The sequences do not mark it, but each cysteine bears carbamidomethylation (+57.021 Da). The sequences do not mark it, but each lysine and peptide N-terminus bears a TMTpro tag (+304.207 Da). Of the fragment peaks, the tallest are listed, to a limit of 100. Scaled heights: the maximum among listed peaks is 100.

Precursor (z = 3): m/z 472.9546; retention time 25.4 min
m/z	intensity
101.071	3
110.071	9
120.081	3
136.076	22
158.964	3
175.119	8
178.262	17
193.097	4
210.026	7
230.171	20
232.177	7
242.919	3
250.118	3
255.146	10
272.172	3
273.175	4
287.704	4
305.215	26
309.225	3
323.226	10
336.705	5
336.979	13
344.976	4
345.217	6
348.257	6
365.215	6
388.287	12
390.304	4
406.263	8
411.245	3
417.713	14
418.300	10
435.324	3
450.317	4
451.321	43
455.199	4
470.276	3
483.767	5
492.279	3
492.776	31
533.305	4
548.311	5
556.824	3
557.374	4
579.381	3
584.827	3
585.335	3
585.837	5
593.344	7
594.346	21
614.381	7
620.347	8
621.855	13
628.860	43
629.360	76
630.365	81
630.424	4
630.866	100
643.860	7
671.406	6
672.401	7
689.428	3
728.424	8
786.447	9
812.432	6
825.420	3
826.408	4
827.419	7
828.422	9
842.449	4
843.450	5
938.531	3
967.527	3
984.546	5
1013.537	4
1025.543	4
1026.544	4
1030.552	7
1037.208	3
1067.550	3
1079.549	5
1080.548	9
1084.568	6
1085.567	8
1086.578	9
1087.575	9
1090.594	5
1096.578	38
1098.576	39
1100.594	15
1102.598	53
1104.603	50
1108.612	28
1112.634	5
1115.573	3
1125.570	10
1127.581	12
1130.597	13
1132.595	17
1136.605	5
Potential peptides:
1) LRDGGYK, probability 0.90
Modified residues: only the fixed ones | Calculated mass: 1415.8382 Da | Explained intensity: 15% | Cleavages seen: 6 of 6 | From protein: Nebulin-related-anchoring protein (Nrap, Q80XB4) | Protein positions: 1033-1039 | Taxon: Mus musculus | Order not shown by the fragments: none
Interpreted peaks: y1 +K 451.321, y2 +Y 614.381, y3 +G 671.406, y4 +G 728.424, y5 +D 843.450, b1 +L 418.300, b2²⁺ +R 287.704, b3 +D 689.428, b3²⁺ 345.217, b6²⁺ +GGY 483.767, b2-NH3 557.374, b3-NH3 672.401, b3-NH3²⁺ 336.705, b4-NH3²⁺ 365.215, b5-NH3 786.447, a1 390.304, imm Y 136.076, tag ion 305.215

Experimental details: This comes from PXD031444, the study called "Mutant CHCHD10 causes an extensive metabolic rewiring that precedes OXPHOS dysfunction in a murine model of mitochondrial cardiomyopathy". The sample derives from Mus musculus. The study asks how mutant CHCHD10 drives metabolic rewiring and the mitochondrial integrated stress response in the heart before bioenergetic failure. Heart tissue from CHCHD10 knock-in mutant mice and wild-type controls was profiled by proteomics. The sample: material: heart. Digestion: trypsin. Data were collected with HCD fragmentation on Orbitrap Fusion Lumos.